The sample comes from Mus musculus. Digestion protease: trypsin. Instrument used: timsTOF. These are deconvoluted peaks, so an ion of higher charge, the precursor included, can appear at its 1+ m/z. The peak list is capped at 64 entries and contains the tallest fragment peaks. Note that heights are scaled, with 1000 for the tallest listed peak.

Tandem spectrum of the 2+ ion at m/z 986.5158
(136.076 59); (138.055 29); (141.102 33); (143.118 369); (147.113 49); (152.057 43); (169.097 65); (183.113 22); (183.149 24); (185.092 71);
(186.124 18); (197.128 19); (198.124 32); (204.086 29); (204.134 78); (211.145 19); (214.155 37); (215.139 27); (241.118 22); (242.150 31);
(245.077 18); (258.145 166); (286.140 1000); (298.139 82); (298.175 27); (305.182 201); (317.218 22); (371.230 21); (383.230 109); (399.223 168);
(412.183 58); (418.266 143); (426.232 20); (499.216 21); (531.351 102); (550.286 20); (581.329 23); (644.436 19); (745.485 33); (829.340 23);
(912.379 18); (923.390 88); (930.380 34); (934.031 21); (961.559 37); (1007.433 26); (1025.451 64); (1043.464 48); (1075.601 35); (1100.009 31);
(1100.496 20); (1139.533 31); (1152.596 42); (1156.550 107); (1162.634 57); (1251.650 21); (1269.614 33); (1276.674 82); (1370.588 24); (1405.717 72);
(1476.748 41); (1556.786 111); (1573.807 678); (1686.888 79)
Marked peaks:
mz,ion
147.113,y(1)+
204.134,y(2)+
305.182,y(3)+
418.266,y(4)+
531.351,y(5)+
644.436,y(6)+
745.485,y(7)+
961.559,y(9)+
1075.601,y(10)+
1162.634,y(11)+
1276.674,y(12)+
1405.717,y(13)+
1476.748,y(14)+
1573.807,y(15)+
1686.888,y(16)+
286.140,b(2)+
399.223,b(3)+
186.124,y(2)-H2O+
1556.786,y(15)-NH3+
143.118,a(1)+
258.145,a(2)+
371.230,a(3)+
141.102,PA-CO internal
169.097,PA internal
183.149,LP-CO internal
197.128,TI-H2O internal
211.145,LP internal
215.139,TI internal
298.139,PAE internal
412.183,PAEN internal
499.216,PAENS internal
Possible identities:
  (cam)-IDLPAENSNSETIIITGK	moderate, 65%
  ID(cam)LPAENSNSETIIITGK	very low, 10%
Localization is not certain.
Neutral mass: 1971.017 Da